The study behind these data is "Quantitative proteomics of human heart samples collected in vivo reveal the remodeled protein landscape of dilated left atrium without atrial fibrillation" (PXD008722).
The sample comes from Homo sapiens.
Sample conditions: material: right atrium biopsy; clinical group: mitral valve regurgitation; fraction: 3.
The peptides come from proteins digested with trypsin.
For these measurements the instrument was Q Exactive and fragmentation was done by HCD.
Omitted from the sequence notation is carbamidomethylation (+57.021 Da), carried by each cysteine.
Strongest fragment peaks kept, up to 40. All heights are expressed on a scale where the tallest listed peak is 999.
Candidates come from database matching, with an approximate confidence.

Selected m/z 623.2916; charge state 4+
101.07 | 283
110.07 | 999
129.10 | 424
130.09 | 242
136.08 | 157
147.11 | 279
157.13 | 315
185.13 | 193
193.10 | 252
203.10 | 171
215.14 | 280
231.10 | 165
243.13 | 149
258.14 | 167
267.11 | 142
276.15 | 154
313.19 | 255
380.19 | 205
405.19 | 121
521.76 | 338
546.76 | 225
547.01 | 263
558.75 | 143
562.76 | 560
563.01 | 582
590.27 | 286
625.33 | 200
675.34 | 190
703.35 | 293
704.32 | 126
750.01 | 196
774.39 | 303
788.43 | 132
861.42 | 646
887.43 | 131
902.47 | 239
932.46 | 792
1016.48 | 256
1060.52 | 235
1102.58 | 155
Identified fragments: 147.11 is y1 +K | 276.15 is y2 +E | 203.10 is y3++ +E | 675.34 is y5 +NR | 788.43 is y6 +L | 902.47 is y7 +N | 1102.58 is y9 +TV | 625.33 is y10++ +F | 704.32 is y17+++ | 750.01 is y18+++ +H | 562.76 is y18++++ | 243.13 is b2 +IE | 380.19 is b3 +H | 129.10 is y1-H2O | 130.09 is y1-NH3 | 258.14 is y2-H2O | 215.14 is a2 | 110.07 is imm H | 136.08 is imm Y | 563.01 is y18++++ 13C
ID: IEHGYENM[+15.9949]NHFTVNLNREEK
Probability: 99%
Modifications: oxidation on M8 | Formula: C106H160N32O36S | Calculated mass: 2489.1394 Da | Bond coverage: 10 of 19 | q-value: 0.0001 | Organism: Homo sapiens | Measured neutral mass: 2489.137 Da | Residues whose order the peaks leave open: I1-E2, G4-H10, T12-V13, N16-R17